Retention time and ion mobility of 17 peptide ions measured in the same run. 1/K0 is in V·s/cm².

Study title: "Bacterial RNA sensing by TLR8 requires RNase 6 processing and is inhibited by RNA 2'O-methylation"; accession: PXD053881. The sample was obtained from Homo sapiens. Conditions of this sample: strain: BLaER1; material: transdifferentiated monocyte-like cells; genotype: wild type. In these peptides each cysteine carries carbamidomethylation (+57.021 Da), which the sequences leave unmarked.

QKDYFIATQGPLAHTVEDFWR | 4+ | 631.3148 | 81.5 min | 0.923
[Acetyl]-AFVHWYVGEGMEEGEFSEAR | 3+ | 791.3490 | 79.8 min | 0.931
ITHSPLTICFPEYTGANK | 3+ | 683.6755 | 66.1 min | 0.849
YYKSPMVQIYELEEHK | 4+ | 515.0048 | 62.0 min | 0.790
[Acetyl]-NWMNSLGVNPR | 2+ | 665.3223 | 70.1 min | 0.957
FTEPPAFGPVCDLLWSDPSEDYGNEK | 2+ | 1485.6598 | 89.0 min | 1.424
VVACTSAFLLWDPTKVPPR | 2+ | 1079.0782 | 79.6 min | 1.282
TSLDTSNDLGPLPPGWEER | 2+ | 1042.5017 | 70.2 min | 1.157
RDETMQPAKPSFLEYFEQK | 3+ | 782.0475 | 69.0 min | 0.919
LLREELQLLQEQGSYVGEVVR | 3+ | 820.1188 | 82.3 min | 0.937
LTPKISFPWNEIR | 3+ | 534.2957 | 72.4 min | 0.755
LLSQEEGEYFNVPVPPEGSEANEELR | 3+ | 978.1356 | 76.4 min | 1.048
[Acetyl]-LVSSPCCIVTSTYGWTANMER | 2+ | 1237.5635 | 86.1 min | 1.281
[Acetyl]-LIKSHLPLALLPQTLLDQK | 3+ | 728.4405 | 87.4 min | 0.916
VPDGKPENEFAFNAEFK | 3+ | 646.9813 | 57.8 min | 0.871
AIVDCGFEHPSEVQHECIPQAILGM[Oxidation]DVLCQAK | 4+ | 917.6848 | 75.3 min | 0.948
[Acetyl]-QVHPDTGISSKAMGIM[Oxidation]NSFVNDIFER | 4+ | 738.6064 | 80.6 min | 0.871